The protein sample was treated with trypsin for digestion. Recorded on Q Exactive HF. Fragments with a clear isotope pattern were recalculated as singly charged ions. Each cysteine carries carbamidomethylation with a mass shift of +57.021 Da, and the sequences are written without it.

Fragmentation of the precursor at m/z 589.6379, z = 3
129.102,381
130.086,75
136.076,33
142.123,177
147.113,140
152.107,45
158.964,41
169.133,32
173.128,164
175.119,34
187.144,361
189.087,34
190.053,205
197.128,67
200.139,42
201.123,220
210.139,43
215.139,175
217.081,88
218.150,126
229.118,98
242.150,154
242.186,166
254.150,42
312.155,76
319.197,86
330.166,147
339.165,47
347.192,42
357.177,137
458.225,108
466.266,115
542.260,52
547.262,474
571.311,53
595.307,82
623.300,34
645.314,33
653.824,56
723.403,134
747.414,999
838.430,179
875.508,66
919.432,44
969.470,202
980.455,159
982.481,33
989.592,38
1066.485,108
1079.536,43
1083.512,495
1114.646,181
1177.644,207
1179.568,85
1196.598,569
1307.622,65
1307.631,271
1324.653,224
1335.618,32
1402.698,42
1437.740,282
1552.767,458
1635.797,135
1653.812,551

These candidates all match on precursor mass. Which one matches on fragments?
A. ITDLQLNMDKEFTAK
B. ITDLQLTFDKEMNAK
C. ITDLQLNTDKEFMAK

A
Matches among the b and y ions: 18 for A, 13 for B and 13 for C.

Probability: 99%
Peak identities: y1-H2O = 129.102, y1-NH3 = 130.086, y1 = 147.113, a2 = 187.144, internal TD-CO = 189.087, b2-H2O = 197.128, y2-H2O = 200.139, y2-NH3 = 201.123, b2 = 215.139, internal TD = 217.081, y2 = 218.150, internal DL = 229.118, internal LQ = 242.150, b3-H2O = 312.155, y3 = 319.197, b3 = 330.166, internal DLQ = 357.177, internal TDLQ = 458.225, y4 = 466.266, y9^2+ = 542.260, b5 = 571.311, y5 = 595.307, y11-H2O^2+ = 653.824, y6 = 723.403, y7 = 838.430, y8 = 969.470, y9-NH3 = 1066.485, y9 = 1083.512, y10-NH3 = 1179.568, y10 = 1196.598, y11-NH3 = 1307.631, y11 = 1324.653, y12 = 1437.740, y13 = 1552.767, y14-H2O = 1635.797, y14 = 1653.812